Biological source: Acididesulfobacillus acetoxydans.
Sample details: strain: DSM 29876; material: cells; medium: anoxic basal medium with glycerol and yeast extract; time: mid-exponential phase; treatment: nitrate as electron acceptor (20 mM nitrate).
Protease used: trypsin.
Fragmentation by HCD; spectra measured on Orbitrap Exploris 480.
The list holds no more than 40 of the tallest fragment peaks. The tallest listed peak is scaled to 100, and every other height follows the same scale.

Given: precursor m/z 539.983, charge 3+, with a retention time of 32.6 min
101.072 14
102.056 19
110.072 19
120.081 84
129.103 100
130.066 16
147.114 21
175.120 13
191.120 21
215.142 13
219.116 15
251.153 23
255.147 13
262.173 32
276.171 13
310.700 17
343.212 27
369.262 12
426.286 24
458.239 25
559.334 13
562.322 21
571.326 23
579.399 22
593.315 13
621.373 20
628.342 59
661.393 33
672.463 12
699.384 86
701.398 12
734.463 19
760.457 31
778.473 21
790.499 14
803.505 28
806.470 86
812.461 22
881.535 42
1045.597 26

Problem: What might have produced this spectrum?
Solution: VRGLPPWIAGLDAPR
Reliability: 99%

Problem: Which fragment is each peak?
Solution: 175.120: y1 | 343.212: y3 | 458.239: y4 | 571.326: y5 | 628.342: y6 | 699.384: y7 | 812.461: y8 | 426.286: b4 | 262.173: b5++ | 310.700: b6++ | 806.470: b7 | 255.147: y2-NH3 | 120.081: b2-NH3++ | 778.473: a7
Further peaks fit a co-eluting peptide: FAELLGEVVVADTKK, charge 3, m/z 540.31; its peaks: 147.114: y1 | 219.116: b2 | 562.322: y5 | 661.393: y6 | 760.457: y7 | 1045.597: y10